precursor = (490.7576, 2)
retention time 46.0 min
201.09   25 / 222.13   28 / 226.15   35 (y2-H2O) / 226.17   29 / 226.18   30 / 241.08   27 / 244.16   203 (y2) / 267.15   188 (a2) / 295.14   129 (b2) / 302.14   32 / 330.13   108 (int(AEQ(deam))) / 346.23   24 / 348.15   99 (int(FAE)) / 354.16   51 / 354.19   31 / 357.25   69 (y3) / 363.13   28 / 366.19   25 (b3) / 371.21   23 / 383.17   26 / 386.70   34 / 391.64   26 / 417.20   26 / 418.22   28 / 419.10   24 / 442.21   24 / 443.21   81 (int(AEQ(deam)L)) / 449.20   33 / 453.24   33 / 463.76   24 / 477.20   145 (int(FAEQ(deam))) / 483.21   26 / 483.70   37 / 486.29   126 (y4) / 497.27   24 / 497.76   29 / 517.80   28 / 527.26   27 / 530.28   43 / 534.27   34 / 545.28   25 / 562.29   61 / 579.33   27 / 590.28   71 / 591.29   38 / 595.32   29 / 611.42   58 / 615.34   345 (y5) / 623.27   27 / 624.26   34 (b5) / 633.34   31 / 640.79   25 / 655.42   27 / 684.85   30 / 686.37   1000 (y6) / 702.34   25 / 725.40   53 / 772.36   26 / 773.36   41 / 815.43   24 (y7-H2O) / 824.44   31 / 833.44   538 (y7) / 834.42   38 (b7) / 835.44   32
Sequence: FFAEQ(deam)LPK, 99%
Chemical formula: C48H69N9O13
Calculated monoisotopic mass: 979.5015 Da
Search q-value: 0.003
Protein: glutathione transferase (EDS130_LOCUS39913, A0A815Q155)
Protein positions: 121-128
Neutral mass: 979.501 Da

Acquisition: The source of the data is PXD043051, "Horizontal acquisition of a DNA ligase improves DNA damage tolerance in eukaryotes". Taxonomy: Adineta vaga. Recorded for this sample: material: whole animal soluble protein extract. Cleaved with trypsin. Acquisition instrument: timsTOF Pro.